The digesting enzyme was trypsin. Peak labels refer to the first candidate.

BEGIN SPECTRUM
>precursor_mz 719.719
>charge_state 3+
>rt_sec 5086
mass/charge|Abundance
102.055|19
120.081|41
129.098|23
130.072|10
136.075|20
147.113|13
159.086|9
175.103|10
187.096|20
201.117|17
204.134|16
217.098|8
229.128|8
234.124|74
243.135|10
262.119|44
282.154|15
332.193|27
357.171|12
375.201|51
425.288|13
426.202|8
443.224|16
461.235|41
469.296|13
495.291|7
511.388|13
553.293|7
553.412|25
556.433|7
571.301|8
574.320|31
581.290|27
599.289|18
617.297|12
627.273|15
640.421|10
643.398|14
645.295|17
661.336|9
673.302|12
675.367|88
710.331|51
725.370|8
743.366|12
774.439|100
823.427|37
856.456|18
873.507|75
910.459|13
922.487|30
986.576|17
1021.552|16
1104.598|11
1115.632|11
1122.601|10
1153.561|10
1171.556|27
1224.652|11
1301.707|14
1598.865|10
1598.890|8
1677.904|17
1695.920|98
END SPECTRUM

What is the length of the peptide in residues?
Residue count: 20.

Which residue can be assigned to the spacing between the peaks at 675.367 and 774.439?
Here the gap is 99.072, a match for valine (V) with its residue mass of 99.068.

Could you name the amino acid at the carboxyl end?
K, that is, lysine.

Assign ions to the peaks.
147.113: y1
204.134: y2
332.193: y3
461.235: y4
574.320: y5
675.367: y6
774.439: y7
873.507: y8
1115.632: y10
1301.707: y12
1598.865: y15
1695.920: y16
262.119: b2
375.201: b3
743.366: b7
856.456: b8
1171.556: b11
443.224: y4-18
1677.904: y16-18
1153.561: b11-18
234.124: a2
243.135: internal-EI
581.290: internal-PPSIGE
102.055: imm E
120.081: imm F

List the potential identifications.
NFLSPPSIGEEIVVTIEQGK, 0.99

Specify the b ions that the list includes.
b2, b3, b7, b8 and b11.

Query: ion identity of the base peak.
Assignment for m/z 774.439: y7, i.e. the last 7 residues (VTIEQGK), charge 1+.

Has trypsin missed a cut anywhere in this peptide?
No.